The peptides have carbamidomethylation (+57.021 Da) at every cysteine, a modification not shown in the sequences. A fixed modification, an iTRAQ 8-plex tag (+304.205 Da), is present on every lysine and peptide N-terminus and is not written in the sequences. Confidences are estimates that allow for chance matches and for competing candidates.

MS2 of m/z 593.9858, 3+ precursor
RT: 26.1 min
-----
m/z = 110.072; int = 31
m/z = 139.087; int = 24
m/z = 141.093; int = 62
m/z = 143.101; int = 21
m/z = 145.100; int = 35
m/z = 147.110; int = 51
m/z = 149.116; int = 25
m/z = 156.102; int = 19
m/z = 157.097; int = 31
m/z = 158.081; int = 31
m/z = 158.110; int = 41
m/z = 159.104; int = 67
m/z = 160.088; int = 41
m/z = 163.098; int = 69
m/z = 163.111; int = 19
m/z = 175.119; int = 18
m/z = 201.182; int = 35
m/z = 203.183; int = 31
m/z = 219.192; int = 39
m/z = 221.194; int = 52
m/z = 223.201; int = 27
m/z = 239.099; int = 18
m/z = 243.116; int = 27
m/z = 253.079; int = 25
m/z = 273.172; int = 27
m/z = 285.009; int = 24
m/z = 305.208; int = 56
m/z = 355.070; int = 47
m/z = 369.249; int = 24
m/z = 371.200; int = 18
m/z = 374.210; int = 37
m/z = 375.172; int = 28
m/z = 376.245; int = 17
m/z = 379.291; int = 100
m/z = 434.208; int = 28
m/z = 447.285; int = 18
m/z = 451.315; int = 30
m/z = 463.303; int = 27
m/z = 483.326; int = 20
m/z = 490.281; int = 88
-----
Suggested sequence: AAYDQEVM[Oxidation]TK (prob. 90%)
Monoisotopic mass: 1778.9334 Da
Precursor mass error: +1.2 ppm
Share of listed intensity explained: 5%
From protein: Flotillin-1 (C7M84_012003, A0A423T0H6)
Residues whose order the peaks leave open: Y3-T9
Peak identities: y1 at 451.315; b2 at 447.285; b1 at 376.245

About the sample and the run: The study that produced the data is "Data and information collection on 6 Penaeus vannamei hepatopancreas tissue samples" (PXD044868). The sample was obtained from Penaeus vannamei. Sample details: material: hepatopancreas; treatment: white spot syndrome virus infection; time: 12 h post infection. The peptides result from digestion with trypsin. Note that the instrument was Q Exactive HF.